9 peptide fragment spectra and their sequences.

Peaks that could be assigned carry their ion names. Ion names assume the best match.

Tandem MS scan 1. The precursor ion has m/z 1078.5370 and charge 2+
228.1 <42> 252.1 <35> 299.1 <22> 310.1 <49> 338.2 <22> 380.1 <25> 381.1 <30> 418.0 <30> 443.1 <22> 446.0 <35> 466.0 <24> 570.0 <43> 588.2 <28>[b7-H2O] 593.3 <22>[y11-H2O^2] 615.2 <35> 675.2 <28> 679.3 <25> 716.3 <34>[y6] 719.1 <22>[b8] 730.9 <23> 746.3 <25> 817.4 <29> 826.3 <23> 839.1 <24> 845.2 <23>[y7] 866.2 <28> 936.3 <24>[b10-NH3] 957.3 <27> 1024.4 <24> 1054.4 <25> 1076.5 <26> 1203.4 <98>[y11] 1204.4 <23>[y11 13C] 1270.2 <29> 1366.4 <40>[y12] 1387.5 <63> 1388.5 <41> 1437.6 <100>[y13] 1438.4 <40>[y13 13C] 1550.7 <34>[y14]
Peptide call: TSTSGTAIAYGAVMENLINSR
Est. probability: 0.90

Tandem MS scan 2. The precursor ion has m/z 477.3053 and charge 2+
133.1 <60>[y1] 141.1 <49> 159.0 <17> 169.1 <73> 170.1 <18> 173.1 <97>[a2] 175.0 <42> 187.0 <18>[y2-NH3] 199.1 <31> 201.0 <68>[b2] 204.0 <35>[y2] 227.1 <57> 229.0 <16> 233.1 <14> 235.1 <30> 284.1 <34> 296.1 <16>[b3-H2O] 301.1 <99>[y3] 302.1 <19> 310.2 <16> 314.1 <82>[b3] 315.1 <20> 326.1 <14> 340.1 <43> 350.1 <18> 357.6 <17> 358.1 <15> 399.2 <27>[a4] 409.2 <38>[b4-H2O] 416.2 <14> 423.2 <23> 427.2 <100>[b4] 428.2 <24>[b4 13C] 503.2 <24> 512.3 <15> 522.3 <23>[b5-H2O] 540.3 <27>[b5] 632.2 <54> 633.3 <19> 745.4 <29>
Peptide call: TVIILIPAN
Est. probability: 0.99

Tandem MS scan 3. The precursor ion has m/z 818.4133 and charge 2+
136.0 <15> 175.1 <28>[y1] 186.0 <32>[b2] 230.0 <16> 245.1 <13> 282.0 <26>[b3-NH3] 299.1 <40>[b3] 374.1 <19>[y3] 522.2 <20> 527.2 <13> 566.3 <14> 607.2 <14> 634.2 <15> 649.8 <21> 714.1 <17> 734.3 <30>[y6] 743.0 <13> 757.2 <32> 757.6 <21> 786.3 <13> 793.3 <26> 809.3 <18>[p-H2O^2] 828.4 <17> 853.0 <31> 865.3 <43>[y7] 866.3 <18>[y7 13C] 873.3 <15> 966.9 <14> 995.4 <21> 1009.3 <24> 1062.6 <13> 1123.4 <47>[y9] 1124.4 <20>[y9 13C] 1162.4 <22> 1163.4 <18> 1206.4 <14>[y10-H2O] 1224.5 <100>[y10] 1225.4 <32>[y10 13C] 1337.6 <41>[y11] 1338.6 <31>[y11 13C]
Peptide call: QGIITEEMNFVAQR
Est. probability: 0.99

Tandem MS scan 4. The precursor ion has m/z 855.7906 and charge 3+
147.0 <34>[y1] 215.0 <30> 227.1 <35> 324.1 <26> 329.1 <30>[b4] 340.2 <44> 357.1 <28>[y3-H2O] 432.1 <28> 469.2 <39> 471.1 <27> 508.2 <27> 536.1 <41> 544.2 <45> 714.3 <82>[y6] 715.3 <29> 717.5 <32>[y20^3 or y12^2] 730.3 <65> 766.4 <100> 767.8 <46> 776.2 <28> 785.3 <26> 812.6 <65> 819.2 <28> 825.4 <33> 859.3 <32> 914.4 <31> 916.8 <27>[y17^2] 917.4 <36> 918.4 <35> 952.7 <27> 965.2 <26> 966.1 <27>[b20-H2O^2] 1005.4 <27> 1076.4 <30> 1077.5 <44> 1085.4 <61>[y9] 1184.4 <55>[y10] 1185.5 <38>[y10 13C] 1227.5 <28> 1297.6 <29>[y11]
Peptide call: AGLSSFGIGGVNAHIVLEEPLEEVK
Est. probability: 0.90

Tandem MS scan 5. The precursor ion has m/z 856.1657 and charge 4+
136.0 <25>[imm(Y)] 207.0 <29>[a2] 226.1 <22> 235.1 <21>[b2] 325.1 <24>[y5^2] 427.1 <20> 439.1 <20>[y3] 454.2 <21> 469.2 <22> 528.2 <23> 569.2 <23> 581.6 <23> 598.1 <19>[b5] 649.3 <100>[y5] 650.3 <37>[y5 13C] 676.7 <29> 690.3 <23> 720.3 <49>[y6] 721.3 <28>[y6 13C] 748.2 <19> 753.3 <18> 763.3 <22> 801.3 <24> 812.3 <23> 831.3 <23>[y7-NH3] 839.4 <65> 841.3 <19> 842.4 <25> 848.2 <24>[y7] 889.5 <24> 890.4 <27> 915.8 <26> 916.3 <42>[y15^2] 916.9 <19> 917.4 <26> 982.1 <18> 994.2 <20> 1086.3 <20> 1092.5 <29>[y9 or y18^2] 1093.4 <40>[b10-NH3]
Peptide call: SFYEANLALTQQPQPPFSFYDEQAPIYTR
Est. probability: 0.90

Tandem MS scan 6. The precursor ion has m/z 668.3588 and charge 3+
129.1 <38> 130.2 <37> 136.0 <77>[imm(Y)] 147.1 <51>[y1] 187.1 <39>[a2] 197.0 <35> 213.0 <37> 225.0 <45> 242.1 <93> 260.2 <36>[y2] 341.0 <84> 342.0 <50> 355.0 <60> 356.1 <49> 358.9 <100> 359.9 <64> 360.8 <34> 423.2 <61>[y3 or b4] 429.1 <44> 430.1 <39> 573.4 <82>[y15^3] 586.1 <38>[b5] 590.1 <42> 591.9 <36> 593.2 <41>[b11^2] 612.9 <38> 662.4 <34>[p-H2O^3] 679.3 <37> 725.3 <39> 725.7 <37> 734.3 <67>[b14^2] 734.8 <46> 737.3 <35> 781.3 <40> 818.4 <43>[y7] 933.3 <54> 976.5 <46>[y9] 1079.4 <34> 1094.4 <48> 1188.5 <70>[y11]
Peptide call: LTAHYTKPDGTGPQIYLK
Est. probability: 0.90

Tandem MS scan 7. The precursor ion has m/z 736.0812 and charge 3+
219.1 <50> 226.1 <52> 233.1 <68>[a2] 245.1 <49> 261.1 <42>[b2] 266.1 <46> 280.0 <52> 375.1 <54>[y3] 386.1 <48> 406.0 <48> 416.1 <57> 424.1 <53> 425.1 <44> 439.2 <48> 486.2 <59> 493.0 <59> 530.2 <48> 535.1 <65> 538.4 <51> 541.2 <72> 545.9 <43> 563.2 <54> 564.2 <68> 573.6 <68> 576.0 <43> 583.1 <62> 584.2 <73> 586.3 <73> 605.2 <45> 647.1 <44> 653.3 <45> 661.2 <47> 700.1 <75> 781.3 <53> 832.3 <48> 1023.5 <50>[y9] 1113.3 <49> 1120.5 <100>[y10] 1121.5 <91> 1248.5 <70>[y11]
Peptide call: FIINIPFLQPSLYSVVAER
Est. probability: 0.90

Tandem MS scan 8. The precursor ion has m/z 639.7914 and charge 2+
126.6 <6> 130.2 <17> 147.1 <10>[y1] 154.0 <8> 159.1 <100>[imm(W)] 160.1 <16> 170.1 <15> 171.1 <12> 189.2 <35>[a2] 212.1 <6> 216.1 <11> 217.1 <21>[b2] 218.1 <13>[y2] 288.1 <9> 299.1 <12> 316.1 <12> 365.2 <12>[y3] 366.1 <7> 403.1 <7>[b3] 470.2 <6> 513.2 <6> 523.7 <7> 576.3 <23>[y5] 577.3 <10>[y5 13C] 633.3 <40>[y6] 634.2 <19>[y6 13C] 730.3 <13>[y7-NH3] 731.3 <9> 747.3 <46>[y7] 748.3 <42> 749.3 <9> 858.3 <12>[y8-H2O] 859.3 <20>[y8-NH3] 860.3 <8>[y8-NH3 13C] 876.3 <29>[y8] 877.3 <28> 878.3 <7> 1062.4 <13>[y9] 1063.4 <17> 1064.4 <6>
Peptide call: SEWENGPNFAK
Est. probability: 0.99

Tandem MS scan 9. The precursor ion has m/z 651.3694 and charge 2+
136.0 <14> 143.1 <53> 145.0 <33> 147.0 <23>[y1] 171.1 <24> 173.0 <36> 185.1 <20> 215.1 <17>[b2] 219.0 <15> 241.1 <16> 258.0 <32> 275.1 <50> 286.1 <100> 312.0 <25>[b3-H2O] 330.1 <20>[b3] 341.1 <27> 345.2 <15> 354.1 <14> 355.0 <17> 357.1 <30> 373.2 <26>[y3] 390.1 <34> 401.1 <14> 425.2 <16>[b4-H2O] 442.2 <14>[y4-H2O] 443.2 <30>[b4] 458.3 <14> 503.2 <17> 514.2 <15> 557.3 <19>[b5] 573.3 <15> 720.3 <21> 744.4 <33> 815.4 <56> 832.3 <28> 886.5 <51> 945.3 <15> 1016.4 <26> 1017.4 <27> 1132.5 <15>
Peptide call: TLDLNLDGSLIK
Est. probability: 0.90

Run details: The sample originates from Trichodesmium erythraeum IMS101. Recorded for this sample: strain: IMS101. The enzyme used for digestion was trypsin. The instrument used was Orbitrap Fusion. MS2 resolution: low (0.5 m/z tolerance).